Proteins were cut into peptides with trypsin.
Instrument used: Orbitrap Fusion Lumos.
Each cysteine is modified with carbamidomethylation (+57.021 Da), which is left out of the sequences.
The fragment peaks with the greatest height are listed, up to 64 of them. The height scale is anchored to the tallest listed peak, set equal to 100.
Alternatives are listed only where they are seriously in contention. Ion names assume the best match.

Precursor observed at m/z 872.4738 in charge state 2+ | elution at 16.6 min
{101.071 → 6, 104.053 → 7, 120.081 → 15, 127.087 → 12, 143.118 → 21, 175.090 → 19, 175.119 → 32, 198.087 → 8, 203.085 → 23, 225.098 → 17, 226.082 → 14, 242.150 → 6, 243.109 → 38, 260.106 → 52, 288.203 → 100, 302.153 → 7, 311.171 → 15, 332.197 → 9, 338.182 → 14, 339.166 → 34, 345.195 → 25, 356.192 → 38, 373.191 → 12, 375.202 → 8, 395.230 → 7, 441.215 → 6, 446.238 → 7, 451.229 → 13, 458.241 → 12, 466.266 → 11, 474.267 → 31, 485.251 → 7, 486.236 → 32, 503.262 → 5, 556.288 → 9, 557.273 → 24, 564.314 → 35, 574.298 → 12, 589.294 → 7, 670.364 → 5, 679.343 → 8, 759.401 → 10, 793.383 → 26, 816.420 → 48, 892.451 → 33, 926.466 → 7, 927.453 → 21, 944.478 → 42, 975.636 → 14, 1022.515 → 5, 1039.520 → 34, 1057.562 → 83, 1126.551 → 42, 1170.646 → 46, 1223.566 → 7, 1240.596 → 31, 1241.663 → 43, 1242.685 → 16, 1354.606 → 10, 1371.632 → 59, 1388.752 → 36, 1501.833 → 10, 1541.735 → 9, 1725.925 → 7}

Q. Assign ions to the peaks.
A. y1 175.119 | y2 288.203 | y4 474.267 | y5 589.294 | y7 759.401 | y8 816.420 | y9 944.478 | y10 1057.562 | y11 1170.646 | y13 1388.752 | y14 1501.833 | b2 243.109 | b3 356.192 | b4 503.262 | b5 574.298 | y9-H2O 926.466 | y9-NH3 927.453 | b2-H2O 225.098 | b2-NH3 226.082 | b3-H2O 338.182 | b3-NH3 339.166 | b4-H2O 485.251 | b4-NH3 486.236 | b5-H2O 556.288 | b5-NH3 557.273 | a1 101.071 | internal IQ 242.150 | internal LFA 332.197 | internal NLF 375.202 | internal NLFA 446.238 | imm(F) 120.081

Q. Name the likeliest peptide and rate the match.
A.
* QNLFAIIQGGLDADLR: firm